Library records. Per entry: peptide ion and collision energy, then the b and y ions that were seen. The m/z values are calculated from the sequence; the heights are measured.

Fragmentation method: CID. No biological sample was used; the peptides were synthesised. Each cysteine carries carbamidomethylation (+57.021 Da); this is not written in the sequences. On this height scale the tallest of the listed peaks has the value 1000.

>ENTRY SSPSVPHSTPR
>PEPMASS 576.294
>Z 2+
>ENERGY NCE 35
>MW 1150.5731
mz  Int.  Annotation
175.0713  6  b2
175.1190  6  y1
272.1241  25  b3
272.1717  25  y2
299.1588  4  y5++
346.6718  2  b7++
347.6852  20  y6++
359.1561  11  b4
373.2194  21  y3
390.1878  1  b8++
397.2194  13  y7++
458.2245  54  b5
460.2514  102  y4
489.2380  1000  b10++
489.2618  1000  y9++
532.7778  26  y10++
555.2773  3  b6
597.3104  33  y5
692.3362  17  b7
694.3631  765  y6
779.3682  16  b8
793.4315  28  y7
880.4159  48  b9
880.4636  48  y8
977.4687  33  b10
977.5163  33  y9

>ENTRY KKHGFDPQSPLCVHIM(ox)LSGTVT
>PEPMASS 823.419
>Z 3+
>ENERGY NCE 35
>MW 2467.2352
mz  Int.  Annotation
257.1972  22  b2
320.1816  9  y3
357.1901  4  b6++
377.2031  17  y4
394.2561  20  b3
451.2776  4  b4
464.2351  27  y5
469.7458  36  b8++
513.2618  106  b9++
537.2866  6  y10++
577.3192  36  y6
598.3460  24  b5
617.3019  33  y11++
618.3302  45  b11++
673.8440  7  y12++
698.3455  161  b12++
713.3729  759  b6
722.3704  76  y13++
724.3546  59  y7
747.8798  188  b13++
765.8864  74  y14++
810.4257  122  b7
816.4092  47  b14++
829.9156  8  y15++
837.4387  76  y8
878.4420  923  y16++
938.4843  69  b8
946.4689  144  b16++
974.4976  76  y9
1003.0109  247  b17++
1009.4897  29  y18++
1025.5164  52  b9
1038.0005  98  y19++
1046.5270  183  b18++
1073.5659  36  y10
1075.0377  125  b19++
1106.5299  213  y20++
1122.5691  29  b10
1125.5615  1000  b20++
1170.5774  188  y21++
1233.5966  34  y11
1235.6531  18  b11
1346.6807  5  y12
1395.6838  5  b12
1443.7334  29  y13
1494.7522  6  b13
1530.7655  9  y14
1755.8768  2  y16

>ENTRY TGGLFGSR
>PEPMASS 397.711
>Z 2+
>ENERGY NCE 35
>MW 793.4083
mz  Int.  Annotation
159.0764  112  b2
175.1190  19  y1
216.0979  165  b3
233.6241  2  y4++
262.1510  30  y2
290.1661  6  y5++
318.6768  18  y6++
319.1725  397  y3
329.1819  391  b4
347.1876  14  y7++
466.2408  1000  y4
476.2504  172  b5
533.2719  8  b6
579.3250  84  y5
620.3038  5  b7
636.3464  286  y6
693.3679  62  y7